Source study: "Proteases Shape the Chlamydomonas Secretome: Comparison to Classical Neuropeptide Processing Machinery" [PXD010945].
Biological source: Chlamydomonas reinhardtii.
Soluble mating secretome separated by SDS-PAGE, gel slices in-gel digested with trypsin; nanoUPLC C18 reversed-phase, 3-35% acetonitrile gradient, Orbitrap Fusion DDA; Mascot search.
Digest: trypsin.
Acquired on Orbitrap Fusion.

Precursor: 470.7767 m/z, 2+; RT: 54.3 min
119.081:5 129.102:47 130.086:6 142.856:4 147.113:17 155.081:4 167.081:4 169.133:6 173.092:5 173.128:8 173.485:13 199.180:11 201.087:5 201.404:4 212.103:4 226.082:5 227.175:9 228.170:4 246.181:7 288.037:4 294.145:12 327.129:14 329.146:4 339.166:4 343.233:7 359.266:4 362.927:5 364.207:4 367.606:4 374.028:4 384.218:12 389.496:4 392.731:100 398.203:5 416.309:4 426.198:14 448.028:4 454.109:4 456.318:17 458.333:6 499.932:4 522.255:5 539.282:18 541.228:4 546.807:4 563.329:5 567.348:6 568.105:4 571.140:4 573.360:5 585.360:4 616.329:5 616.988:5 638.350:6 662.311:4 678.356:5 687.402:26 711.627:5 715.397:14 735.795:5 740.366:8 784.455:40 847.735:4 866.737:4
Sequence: GVPNDVLVK, 99%
PTMs: none; Share of listed intensity explained: 56%; Cleavages seen: 7 of 8; Protein: Uncharacterized protein (CHLRE_17g744147v5, A0A2K3CS00); Species: Chlamydomonas reinhardtii; Measured neutral mass: 939.539 Da; Order taken from the database: G1-V2
Annotation:
a_2	129.102
y_1-NH3	130.086
y_1	147.113
int PN	212.103
y_2-H2O	228.170
y_2	246.181
int PND	327.129
int NDV	329.146
y_3	359.266
y_7-NH3++	384.218
y_7++	392.731
int VPND	426.198
y_4	458.333
int PNDVL	539.282
y_5	573.360
int PNDVLV	638.350
y_6	687.402
y_7	784.455